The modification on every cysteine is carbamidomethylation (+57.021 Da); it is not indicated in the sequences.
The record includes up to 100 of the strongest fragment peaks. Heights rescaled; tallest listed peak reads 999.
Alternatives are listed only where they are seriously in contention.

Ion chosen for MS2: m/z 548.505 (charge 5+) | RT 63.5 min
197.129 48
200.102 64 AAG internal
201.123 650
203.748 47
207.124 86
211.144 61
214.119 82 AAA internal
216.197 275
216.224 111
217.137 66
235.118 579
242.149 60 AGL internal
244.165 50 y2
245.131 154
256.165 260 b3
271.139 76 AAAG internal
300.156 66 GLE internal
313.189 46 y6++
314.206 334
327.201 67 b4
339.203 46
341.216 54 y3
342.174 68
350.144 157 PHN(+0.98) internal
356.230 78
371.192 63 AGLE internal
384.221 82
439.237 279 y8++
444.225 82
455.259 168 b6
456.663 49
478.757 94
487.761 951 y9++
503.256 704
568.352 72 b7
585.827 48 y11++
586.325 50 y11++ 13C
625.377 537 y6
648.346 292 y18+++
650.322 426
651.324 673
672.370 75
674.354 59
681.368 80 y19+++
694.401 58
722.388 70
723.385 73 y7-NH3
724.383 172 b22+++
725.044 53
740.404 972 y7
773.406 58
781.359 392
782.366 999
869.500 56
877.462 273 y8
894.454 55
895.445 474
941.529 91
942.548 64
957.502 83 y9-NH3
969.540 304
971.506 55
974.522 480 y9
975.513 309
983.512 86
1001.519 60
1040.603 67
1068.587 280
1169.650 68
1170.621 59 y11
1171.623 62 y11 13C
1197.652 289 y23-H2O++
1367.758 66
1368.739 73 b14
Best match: ALAAAGLEVTSIRDVTPVPHN(+0.98)GARPPK
Match probability: 99%
Elemental formula: C120H200N36O37
Cleavages seen: 15 of 26
Protein's organism: Streptococcus mutans
Observed mass: 2737.489 Da
Residues whose order the peaks leave open: A1-A3, A5-G6, T10-D14, V15-T16, P17-V18, A23-R24, P26-K27

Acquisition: Derived from Streptococcus mutans serotype C. Experimental condition: material: cytoplasmic membrane; medium: Terleckyj defined medium; genotype: sfp deletion. Peptides were generated by digestion with trypsin. The mass spectrometer was Q Exactive HF.